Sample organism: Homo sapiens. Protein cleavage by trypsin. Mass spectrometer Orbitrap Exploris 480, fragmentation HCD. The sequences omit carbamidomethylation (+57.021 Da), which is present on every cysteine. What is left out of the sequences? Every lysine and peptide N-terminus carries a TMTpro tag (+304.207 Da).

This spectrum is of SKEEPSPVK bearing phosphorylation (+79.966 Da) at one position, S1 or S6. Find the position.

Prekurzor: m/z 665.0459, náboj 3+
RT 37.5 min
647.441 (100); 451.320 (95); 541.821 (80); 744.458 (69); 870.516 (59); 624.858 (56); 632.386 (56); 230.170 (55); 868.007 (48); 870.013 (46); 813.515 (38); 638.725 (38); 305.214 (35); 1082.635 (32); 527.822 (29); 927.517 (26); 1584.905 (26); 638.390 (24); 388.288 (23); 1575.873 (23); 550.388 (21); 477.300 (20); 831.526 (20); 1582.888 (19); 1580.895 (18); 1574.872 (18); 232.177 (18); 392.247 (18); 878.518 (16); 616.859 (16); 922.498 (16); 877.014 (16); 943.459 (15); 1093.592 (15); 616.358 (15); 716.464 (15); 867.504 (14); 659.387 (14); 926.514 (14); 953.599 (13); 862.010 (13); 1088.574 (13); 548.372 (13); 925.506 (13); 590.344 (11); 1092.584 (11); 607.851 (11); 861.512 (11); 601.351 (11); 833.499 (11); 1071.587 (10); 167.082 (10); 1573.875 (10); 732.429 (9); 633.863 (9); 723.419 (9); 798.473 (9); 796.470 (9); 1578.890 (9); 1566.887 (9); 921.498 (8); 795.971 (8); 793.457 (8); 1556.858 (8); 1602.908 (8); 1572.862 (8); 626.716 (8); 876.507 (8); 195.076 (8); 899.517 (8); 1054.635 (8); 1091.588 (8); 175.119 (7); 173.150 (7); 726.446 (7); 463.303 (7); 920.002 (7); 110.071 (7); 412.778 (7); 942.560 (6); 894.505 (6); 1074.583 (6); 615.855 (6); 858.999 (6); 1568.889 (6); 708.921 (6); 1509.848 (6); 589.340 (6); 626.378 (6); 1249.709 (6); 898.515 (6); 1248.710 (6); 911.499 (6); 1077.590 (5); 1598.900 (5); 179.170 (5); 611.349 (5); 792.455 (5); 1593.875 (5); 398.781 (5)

ion(s): b3(2+) at 477.300, b4(2+) at 541.821 and b4 at 1082.635 | fits: S6 | does not fit: S1. Site = S6; peptide = SKEEPS[Phospho]PVK.

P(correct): 0.99
Marked peaks: 451.320 -> y1; 550.388 -> y2; 647.441 -> y3; 911.499 -> y5; 392.247 -> b1; 412.778 -> b2(2+); 953.599 -> b3; 477.300 -> b3(2+); 1082.635 -> b4; 541.821 -> b4(2+); 590.344 -> b5(2+); 716.464 -> y4-H3PO4; 813.515 -> y5-H3PO4; 942.560 -> y6-H3PO4; 1248.710 -> b6-H3PO4; 624.858 -> b6-H3PO4(2+); 1054.635 -> a4; 632.386 -> precursor-H3PO4(3+); 305.214 -> tag ion; 1249.709 -> b6-H3PO4 13C